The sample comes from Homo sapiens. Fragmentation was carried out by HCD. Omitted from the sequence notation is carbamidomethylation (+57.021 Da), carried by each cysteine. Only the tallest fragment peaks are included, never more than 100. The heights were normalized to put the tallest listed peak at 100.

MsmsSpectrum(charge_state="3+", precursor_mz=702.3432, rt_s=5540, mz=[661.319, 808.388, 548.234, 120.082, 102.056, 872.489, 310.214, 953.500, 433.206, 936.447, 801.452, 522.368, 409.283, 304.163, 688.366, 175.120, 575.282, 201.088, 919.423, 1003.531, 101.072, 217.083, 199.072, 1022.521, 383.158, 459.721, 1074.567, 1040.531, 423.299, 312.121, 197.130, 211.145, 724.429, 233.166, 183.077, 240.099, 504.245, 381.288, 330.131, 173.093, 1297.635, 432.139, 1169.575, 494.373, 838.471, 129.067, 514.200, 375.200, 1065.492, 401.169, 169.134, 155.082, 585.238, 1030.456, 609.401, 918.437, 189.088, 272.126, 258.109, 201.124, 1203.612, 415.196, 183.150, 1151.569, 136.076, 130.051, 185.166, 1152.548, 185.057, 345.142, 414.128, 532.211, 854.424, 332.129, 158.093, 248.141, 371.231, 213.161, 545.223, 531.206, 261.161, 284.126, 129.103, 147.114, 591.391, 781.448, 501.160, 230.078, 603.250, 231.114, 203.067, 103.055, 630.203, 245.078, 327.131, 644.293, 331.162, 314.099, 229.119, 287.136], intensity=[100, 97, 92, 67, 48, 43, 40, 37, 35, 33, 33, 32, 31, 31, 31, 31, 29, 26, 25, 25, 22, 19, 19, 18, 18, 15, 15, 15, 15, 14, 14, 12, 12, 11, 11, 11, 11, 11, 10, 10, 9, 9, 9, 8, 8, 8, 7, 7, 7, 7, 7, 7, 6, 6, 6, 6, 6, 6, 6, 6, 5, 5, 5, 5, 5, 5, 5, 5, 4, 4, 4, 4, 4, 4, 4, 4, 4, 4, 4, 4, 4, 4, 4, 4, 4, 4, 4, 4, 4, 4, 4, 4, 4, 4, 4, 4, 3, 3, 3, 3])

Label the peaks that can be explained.
| m/z | ion |
|---|---|
| 101.072 | immonium Q |
| 102.056 | immonium E |
| 120.082 | immonium F |
| 158.093 | y1-NH3 |
| 169.134 | a2 |
| 175.120 | y1 |
| 183.150 | internal-PL-CO |
| 185.057 | internal-SD-H2O |
| 185.166 | internal-LV-CO |
| 189.088 | internal-SE-CO |
| 197.130 | b2 |
| 199.072 | internal-SE-H2O |
| 201.124 | internal-IS |
| 203.067 | internal-SD |
| 211.145 | internal-PL |
| 213.161 | internal-LV |
| 217.083 | internal-SE |
| 229.119 | internal-ID |
| 230.078 | internal-DGG |
| 233.166 | internal-FI-CO |
| 240.099 | internal-EQ-H2O |
| 245.078 | internal-DE |
| 258.109 | internal-EQ |
| 261.161 | internal-FI |
| 287.136 | y2-NH3 |
| 304.163 | y2 |
| 310.214 | b3 |
| 327.131 | internal-SEQ-H2O |
| 331.162 | y5++ |
| 345.142 | internal-SEQ |
| 381.288 | a4 |
| 409.283 | b4 |
| 415.196 | y3-H2O |
| 423.299 | internal-PLVI |
| 433.206 | y3 |
| 459.721 | y7-H2O++ |
| 494.373 | a5 |
| 522.368 | b5 |
| 531.206 | y4-NH3 |
| 548.234 | y4 |
| 591.391 | b6-H2O |
| 609.401 | b6 |
| 644.293 | y5-NH3 |
| 661.319 | y5 |
| 724.429 | b7 |
| 781.448 | b8 |
| 808.388 | y6 |
| 838.471 | b9 |
| 918.437 | y7-H2O |
| 919.423 | y7-NH3 |
| 936.447 | y7 |
| 953.500 | b10 |
| 1022.521 | b11-H2O |
| 1040.531 | b11 |
| 1065.492 | y8 |
| 1151.569 | b12-H2O |
| 1169.575 | b12 |
| 1297.635 | b13 |

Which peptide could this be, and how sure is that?
VPLVISDGGDSEQFIDEER
How sure: 98%
Alternatives: none in contention
Probably co-isolated: EAEAMALLAEAER, charge 2, m/z 702.35; its peaks: b2 201.088, b3 330.131, y3 375.200, b4 401.169, y4 504.245, b5 532.211, y5 575.282, b6 603.250, y6 688.366, y7 801.452, y8 872.489, y9 1003.531, y10 1074.567, y11 1203.612